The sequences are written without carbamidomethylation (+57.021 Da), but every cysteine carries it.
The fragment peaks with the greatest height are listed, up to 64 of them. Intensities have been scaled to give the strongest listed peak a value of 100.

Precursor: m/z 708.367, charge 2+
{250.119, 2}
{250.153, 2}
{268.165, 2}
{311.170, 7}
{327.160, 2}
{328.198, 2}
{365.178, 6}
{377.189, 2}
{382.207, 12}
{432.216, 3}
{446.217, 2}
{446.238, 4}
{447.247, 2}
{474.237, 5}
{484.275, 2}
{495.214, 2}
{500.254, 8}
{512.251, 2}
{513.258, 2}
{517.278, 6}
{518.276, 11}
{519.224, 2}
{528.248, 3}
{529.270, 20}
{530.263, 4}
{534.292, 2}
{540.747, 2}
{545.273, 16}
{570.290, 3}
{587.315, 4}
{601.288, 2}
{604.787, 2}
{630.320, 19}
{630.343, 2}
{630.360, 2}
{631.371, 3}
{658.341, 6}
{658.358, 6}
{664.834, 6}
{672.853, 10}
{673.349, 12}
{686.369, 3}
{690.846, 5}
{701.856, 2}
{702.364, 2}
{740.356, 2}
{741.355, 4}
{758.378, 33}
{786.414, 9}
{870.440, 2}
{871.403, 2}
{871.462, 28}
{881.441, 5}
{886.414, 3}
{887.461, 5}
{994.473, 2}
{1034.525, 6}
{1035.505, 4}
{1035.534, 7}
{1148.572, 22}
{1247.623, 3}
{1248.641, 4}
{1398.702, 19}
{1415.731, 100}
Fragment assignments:
432.22,y3+
529.27,y4+
630.32,y5+
758.38,y6+
871.46,y7+
1034.53,y8+
1148.57,y9+
1247.62,y10+
672.85,y11++
268.17,b3+
382.21,b4+
545.27,b5+
658.36,b6+
786.41,b7+
887.46,b8+
512.25,y4-NH3+
741.36,y6-NH3+
250.15,b3-H2O+
365.18,b4-NH3+
528.25,b5-NH3+
870.44,b8-NH3+
517.28,a5+
630.36,a6+
1415.73,p+
311.17,int(PVN)
474.24,int(PVNY)
587.32,int(PVNYI)
673.35,y11++ M+1
1035.53,y8+ M+1
Potential peptides:
* APVNYIQTPQER	high, 99%
Mods: none | Chemical formula: C62H98N18O20 | Calculated monoisotopic mass: 1414.7205 Da | Cleavages seen: 9 of 11 | From protein: TonB-dependent receptor (CCNA_02910, A0A0H3CBS1) | Protein's organism: Caulobacter vibrioides | Measured neutral mass: 1414.719 Da | Termini: one end was not made by the enzyme

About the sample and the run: Origin (species): Caulobacter vibrioides NA1000. The sample: strain: NA1000; material: whole cells. Proteolysis was carried out with trypsin. Spectra from timsTOF Pro.